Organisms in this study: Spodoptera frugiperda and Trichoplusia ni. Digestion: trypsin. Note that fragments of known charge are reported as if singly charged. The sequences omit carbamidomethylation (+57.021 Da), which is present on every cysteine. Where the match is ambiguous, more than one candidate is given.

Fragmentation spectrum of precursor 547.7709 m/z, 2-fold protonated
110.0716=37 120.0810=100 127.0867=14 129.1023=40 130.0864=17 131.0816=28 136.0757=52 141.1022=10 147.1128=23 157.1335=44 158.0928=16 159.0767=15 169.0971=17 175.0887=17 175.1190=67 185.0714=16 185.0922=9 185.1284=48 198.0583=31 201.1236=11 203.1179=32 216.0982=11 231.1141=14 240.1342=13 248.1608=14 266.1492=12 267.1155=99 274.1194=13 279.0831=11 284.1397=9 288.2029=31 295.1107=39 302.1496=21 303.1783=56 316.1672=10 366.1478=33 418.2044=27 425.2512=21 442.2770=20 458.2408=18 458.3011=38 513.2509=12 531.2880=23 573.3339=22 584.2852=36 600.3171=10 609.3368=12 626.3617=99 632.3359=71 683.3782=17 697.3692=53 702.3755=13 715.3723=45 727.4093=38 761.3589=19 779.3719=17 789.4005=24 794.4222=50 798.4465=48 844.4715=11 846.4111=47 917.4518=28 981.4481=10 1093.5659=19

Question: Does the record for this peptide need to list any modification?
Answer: Yes, modified as follows: oxidation on M4.

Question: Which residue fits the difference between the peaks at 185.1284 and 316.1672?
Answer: The gap amounts to 131.0388; the matching residue is methionine (M) at residue mass 131.0405.

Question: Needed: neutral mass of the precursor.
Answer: The m/z less the proton mass (1.00728), all multiplied by 2, is 1093.527 Da.

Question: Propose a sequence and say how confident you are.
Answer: {"IAMM(ox)TLDAGR": "confident, 99%"}

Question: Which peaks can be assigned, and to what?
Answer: 157.1335 = a_2 | 158.0928 = y_1-NH3 | 175.1190 = y_1 | 185.1284 = b_2 | 266.1492 = y_5^2 | 303.1783 = y_3 | 316.1672 = b_3 | 418.2044 = y_4 | 531.2880 = y_5 | 632.3359 = y_6 | 715.3723 = y_7-CH4SO | 761.3589 = y_7-H2O | 779.3719 = y_7 | 846.4111 = y_8-CH4SO | 917.4518 = y_9-CH4SO | 981.4481 = y_9

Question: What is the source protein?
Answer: Short-chain specific acyl-CoA dehydrogenase, mitochondrial (LOC118274443, A0A2H1V0Y7, Spodoptera frugiperda), residues 258 to 267 (other genes whose proteins hold it: 1).

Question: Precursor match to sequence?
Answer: m/z (calc) = 547.7703; error = +1.1 ppm.